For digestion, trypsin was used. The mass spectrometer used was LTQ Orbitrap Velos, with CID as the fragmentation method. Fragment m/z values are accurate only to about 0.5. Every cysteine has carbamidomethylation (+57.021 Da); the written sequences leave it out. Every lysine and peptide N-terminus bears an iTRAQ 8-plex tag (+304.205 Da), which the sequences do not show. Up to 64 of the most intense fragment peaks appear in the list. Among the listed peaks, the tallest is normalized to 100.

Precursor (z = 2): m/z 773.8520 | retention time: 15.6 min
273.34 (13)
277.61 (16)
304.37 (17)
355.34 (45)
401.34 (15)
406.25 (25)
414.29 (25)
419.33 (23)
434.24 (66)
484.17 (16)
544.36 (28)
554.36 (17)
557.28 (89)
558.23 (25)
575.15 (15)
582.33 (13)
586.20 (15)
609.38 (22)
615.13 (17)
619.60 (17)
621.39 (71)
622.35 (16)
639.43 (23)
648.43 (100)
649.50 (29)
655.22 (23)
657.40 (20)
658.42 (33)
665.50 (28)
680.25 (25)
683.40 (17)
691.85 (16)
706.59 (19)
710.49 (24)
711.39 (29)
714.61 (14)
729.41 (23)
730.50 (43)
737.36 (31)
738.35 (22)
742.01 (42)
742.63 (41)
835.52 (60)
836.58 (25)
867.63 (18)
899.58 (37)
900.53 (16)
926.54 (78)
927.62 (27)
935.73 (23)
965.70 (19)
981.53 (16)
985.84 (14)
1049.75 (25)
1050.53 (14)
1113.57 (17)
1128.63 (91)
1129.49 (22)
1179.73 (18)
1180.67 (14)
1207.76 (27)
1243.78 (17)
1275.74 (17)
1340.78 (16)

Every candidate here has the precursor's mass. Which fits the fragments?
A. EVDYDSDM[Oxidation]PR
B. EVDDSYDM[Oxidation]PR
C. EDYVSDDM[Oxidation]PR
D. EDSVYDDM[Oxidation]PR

A - EVDYDSDM[Oxidation]PR. Matched fragment ions of the b and y series: 10 for A, 8 for B, 8 for C and 8 for D.

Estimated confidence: good, 90%
Peaks accounted for:
| m/z | ion |
|---|---|
| 401.34 | y3-H2O |
| 419.33 | y3 |
| 434.24 | b1 |
| 557.28 | y9²⁺ |
| 621.39 | y5 |
| 622.35 | y5 iso1 |
| 648.43 | b3 |
| 649.50 | b3 iso1 |
| 899.58 | y7 |
| 900.53 | y7 iso1 |
| 926.54 | b5 |
| 927.62 | b5 iso1 |
| 1113.57 | y9 |
| 1128.63 | b7 |
| 1129.49 | b7 iso1 |
| 1275.74 | b8 |